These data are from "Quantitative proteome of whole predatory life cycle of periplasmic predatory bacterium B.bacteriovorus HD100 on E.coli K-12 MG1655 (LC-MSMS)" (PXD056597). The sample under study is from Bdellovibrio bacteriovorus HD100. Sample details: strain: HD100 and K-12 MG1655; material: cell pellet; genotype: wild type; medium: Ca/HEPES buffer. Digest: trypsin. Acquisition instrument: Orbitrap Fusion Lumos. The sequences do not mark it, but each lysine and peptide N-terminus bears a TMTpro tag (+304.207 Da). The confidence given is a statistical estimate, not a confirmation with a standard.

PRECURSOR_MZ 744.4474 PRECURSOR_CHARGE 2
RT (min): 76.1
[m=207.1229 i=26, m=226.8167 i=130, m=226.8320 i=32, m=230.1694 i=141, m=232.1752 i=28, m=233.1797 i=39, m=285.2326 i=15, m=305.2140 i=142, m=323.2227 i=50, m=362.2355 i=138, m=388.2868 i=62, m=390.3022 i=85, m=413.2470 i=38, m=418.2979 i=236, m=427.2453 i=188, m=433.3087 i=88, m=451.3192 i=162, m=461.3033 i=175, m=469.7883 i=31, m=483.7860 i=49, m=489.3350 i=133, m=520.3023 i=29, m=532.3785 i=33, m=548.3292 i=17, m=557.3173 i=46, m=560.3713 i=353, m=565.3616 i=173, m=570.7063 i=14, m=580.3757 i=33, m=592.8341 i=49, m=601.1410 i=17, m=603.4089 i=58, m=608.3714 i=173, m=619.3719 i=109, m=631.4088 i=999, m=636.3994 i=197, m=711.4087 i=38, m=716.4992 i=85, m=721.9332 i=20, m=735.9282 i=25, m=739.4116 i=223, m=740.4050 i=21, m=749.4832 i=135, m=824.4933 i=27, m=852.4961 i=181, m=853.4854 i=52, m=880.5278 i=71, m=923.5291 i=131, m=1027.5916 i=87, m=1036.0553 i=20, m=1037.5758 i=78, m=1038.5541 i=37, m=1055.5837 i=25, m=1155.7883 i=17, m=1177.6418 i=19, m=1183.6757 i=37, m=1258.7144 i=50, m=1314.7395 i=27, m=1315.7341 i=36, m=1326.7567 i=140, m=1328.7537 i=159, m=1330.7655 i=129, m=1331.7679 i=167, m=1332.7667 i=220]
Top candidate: GVFMLANK
Chance of being right: 99%
Mods: only the fixed ones; Elemental formula: C56[13C]14H116N12[15N]4O16S; Calculated mass: 1486.8827 Da; Precursor error: -1.6 ppm; Share of listed intensity explained: 35%; Bond coverage: 7 of 7; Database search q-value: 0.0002; From protein: Predicted Zn-dependent protease (Bd0700, Q6MPY8); Species: Bdellovibrio bacteriovorus; Measured neutral mass: 1486.880 Da; Order taken from the database: none
Fragment matches: 451.3192 = y1, 565.3616 = y2, 636.3994 = y3, 749.4832 = y4, 880.5278 = y5, 1027.5916 = y6, 362.2355 = b1, 461.3033 = b2, 608.3714 = b3, 739.4116 = b4, 852.4961 = b5, 923.5291 = b6, 1037.5758 = b7, 619.3719 = y3-NH3, 433.3087 = a2, 580.3757 = a3, 735.9282 = precursor-NH3^2, 305.2140 = cleaved tag